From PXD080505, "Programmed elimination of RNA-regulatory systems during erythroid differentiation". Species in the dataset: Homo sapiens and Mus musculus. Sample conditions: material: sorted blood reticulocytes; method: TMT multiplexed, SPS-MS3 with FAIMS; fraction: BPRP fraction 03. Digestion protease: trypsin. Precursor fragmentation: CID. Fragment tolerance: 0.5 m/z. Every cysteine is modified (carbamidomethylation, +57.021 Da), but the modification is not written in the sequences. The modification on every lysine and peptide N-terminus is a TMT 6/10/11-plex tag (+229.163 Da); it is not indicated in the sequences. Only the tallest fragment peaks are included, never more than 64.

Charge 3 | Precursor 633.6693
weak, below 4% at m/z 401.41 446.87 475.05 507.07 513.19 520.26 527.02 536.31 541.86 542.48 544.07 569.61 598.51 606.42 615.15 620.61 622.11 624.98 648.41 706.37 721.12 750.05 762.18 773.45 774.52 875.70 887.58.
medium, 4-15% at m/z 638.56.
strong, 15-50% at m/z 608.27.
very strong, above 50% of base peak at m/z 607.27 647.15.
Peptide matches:
1. YVDPGNHNSGIDLLR: almost certain
Formula: C80[13C]4H132N23[15N]O26
Theoretical neutral mass: 1897.9849 Da
Backbone bonds with an ion: 4 of 14
Protein: Claudin domain-containing protein 1 (Cldnd1, Q9CQX5)
Protein's organism: Mus musculus
Neutral mass: 1897.986 Da
Order taken from the database: Y1-D3, P4-H7, S9-D12, L13-R15
Peak labels: 401.41: y3; 773.45: y7; 887.58: y8; 647.15: y12^2+; 607.27: b3 or b9^2+; 774.52: y7 isotope